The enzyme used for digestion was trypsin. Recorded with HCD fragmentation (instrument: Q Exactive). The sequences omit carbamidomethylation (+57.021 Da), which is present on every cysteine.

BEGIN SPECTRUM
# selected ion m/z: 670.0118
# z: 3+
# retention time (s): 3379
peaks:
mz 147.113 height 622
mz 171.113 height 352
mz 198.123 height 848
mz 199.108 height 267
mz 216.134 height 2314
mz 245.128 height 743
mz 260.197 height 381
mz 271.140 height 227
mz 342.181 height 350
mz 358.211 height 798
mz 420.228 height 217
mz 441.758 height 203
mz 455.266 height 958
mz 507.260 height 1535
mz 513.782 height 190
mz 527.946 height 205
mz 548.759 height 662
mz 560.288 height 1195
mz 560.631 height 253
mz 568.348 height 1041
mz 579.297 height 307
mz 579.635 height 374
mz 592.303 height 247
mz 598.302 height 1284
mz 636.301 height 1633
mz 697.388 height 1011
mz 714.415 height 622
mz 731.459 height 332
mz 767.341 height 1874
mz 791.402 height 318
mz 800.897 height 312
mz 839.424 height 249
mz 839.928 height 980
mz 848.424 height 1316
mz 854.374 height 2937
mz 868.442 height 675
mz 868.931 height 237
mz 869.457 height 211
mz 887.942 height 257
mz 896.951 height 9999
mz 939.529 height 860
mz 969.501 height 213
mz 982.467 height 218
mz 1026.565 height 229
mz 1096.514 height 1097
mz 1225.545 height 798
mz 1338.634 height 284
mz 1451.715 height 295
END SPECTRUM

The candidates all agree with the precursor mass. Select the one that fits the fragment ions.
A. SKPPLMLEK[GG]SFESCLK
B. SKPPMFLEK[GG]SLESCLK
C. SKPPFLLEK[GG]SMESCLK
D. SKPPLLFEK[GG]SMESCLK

Result: C, SKPPFLLEK[GG]SMESCLK.

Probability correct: 0.99
Matched peaks:
  896.95 y14++
  854.37 y7
  216.13 b2
  767.34 y6
  636.30 y5
  507.26 y4
  848.42 y13++
  598.30 y14+++
  1096.51 y8
  568.35 int PPFLL
  697.39 int PPFLLE
  455.27 int PPFL
  198.12 b2-H2O
  358.21 int PFL
  1225.55 y9
  245.13 y4-H2O++
  548.76 y8++
  147.11 y1
  260.20 y2
  342.18 int PPF
  1451.72 y11
  1338.63 y10
  199.11 b2-NH3
  887.94 y14-H2O++
  839.42 y13-H2O++
  420.23 y3